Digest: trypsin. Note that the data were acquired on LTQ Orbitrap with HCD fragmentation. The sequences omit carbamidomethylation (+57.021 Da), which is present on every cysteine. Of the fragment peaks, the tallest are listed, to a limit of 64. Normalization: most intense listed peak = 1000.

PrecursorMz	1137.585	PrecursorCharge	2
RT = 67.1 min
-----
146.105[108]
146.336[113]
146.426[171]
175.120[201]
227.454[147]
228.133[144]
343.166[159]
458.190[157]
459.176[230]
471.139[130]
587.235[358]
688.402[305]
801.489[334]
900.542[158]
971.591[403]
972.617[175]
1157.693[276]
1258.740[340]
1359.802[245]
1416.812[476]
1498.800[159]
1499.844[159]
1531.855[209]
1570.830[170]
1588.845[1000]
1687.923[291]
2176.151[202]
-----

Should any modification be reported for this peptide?
Modifications to report: none.

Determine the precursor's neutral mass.
The expression (m/z − 1.00728) × 2 evaluates to 2273.155 Da.

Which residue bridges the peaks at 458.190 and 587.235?
Gap 129.045: glutamate (E), residue mass 129.043.

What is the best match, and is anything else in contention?
VQDDEVGDGTTSVAVLASELLR - very strong

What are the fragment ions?
y16 1588.845; y14 1416.812; y9 971.591; b5 587.235; y12 1258.740; y7 801.489; y6 688.402; y17 1687.923; y11 1157.693; y13 1359.802; int(DDEV) 459.176; y15 1531.855; y1 175.120; y16-H2O 1570.830; b3 343.166; y8 900.542; b4 458.190; b2 228.133

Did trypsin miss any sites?
No, none.

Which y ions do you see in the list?
y1, y6, y7, y8, y9, y11, y12, y13, y14, y15, y16 and y17.